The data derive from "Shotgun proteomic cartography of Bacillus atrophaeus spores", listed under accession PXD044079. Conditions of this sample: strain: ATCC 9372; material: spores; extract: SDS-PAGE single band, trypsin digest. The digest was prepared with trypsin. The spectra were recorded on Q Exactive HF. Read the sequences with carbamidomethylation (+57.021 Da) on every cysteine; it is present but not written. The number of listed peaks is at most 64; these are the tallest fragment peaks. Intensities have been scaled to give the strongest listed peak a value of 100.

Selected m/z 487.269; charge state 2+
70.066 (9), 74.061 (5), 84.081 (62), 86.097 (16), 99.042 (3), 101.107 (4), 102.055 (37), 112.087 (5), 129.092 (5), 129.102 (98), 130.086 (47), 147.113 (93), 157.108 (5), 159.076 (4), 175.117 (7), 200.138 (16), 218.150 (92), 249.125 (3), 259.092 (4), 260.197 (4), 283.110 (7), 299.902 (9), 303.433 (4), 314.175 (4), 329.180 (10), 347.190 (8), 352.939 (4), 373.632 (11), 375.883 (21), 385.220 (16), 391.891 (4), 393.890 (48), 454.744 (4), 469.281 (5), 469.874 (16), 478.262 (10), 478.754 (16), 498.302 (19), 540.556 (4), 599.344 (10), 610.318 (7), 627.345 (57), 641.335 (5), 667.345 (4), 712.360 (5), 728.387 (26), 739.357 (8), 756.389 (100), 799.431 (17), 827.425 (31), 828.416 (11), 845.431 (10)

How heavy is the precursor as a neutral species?
It is 972.523 Da, since (m/z − 1.00728) × 2 gives that value.

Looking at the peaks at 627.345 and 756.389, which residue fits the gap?
Delta = 129.044; match: glutamate (E) (residue mass 129.043).

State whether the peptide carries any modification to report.
Modifications to report: none.

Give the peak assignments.
mz,ion
147.113,y1 +K
218.150,y2 +A
347.190,y3 +E
385.220,b3 +RVE
498.302,b4 +I
627.345,b5 +E
314.175,b5²⁺
756.389,b6 +E
827.425,b7 +A
129.102,y1-H2O
130.086,y1-NH3
200.138,y2-H2O
329.180,y3-H2O
610.318,b5-NH3
739.357,b6-NH3
799.431,a7
478.262,p-H2O²⁺
478.754,p-NH3²⁺
259.092,int(EE)
84.081,imm K-NH3
86.097,imm L/I
101.107,imm K
102.055,imm E
112.087,imm R-NH3

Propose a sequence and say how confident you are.
RVEIEEAK
Certainty: firm
Other possibilities: -

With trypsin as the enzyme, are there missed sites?
It contains 1, located after R1.

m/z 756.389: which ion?
The ion observed at m/z 756.389 is b6. It represents the first 6 residues (RVEIEE), charge 1+.

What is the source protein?
Large ribosomal subunit assembly factor BipA (bipA, A0ABM5LW21), residues 264 to 271.